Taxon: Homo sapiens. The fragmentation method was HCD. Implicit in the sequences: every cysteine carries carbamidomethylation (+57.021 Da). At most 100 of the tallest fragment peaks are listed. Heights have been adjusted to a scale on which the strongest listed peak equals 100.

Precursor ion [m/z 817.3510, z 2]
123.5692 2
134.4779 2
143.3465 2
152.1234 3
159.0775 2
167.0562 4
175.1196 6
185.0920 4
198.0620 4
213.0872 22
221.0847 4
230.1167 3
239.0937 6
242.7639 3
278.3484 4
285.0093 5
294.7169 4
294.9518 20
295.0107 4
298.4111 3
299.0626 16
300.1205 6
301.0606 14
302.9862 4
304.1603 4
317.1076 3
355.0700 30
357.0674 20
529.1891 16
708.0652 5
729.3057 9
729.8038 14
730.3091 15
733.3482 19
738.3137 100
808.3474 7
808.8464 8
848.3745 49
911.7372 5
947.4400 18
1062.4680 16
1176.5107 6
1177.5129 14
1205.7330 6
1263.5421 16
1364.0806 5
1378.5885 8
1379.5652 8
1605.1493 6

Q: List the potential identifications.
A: GTPDSNDVDSNDLER, 0.99

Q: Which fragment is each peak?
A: 175.1196 (y1); 304.1603 (y2); 733.3482 (y6); 848.3745 (y7); 947.4400 (y8); 1062.4680 (y9); 1176.5107 (y10); 1263.5421 (y11); 738.3137 (y13²⁺); 159.0775 (b2); 729.3057 (y13-H2O²⁺); 729.8038 (y13-NH3²⁺); 808.3474 (p-H2O²⁺); 185.0920 (int. PD-CO); 213.0872 (int. PD); 300.1205 (int. PDS); 317.1076 (int. DSN); 529.1891 (int. PDSND); 730.3091 (y13-NH3²⁺+i); 808.8464 (p-H2O²⁺+i)

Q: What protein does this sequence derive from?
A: Protein spinster homolog 3 (SPNS3, Q6ZMD2), residues 484 to 498.

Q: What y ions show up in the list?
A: y1, y2, y6, y7, y8, y9, y10, y11 and y13.

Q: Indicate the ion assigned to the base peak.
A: m/z 738.3137 is y13²⁺: the last 13 residues (PDSNDVDSNDLER), charge 2+.